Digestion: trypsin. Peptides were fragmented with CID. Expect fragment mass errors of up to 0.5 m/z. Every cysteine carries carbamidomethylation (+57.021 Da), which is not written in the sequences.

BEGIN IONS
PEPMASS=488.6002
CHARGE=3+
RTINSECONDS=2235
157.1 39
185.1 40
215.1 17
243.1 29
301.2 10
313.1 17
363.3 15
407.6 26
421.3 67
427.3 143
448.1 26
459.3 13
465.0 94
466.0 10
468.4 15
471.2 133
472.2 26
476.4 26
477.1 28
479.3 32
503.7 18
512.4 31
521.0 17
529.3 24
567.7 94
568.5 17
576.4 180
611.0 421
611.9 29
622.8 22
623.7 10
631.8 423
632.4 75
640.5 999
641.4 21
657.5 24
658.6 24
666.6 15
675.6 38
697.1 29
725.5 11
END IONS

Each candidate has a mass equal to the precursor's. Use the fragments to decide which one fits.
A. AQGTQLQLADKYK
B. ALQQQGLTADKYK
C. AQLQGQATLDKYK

Option B: ALQQQGLTADKYK. How many b and y ions match? 3 for A, 9 for B and 6 for C.

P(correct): 99%
Explained peaks: 185.1 b2, 427.3 y11^3, 465.0 y12^3, 512.4 y9^2, 567.7 y10-H2O^2 or y10-NH3^2, 576.4 y10^2, 631.8 y11-H2O^2 or y11-NH3^2, 640.5 y11^2, 697.1 y12^2